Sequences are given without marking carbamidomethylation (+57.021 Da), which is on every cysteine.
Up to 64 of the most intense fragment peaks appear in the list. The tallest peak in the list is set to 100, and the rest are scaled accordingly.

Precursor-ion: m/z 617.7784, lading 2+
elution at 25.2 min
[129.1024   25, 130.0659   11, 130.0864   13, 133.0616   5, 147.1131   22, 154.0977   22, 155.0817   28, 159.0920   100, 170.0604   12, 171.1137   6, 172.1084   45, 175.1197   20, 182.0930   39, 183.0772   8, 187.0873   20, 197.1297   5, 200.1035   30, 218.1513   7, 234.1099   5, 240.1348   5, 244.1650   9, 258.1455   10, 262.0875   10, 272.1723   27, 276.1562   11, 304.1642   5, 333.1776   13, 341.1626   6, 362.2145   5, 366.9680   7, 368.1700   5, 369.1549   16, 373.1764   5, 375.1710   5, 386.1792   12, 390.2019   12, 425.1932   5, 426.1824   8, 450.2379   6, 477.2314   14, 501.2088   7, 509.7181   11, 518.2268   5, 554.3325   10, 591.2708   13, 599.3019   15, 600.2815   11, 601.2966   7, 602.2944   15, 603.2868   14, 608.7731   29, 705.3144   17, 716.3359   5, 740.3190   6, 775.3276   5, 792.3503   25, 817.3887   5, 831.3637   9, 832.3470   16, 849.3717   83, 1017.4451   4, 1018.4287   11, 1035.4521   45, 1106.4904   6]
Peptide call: QAWGSNNSNEK, 0.99
Modified residues: none; Formula: C50H75N17O20; Monoisotopic mass: 1233.5374 Da; Precursor error: +3.9 ppm; Residues the ladder does not order: none
Peak annotations:
y1-H2O 129.1024
y1-NH3 130.0864
y1 147.1131
imm(W) 159.0920
a2 172.1084
b2-H2O 182.0930
b2-NH3 183.0772
b2 200.1035
y2-H2O 258.1455
y2 276.1562
b3-H2O 368.1700
b3-NH3 369.1549
y3-NH3 373.1764
b3 386.1792
y3 390.2019
y8^2+ 425.1932
b4-NH3 426.1824
y4 477.2314
y9-NH3^2+ 509.7181
y9^2+ 518.2268
y5 591.2708
p-H2O^2+ 608.7731
y6 705.3144
b7-H2O 740.3190
y7-NH3 775.3276
y7 792.3503
y8-H2O 831.3637
y8-NH3 832.3470
y8 849.3717
y9-H2O 1017.4451
y9-NH3 1018.4287
y9 1035.4521
y10 1106.4904

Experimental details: This one is from Bombyx mori. Sample conditions: material: whole animal; time: pupa, day 3 post-pupation; stage: pupa. Digestion was done with trypsin. Acquisition: HCD on Orbitrap Exploris 480.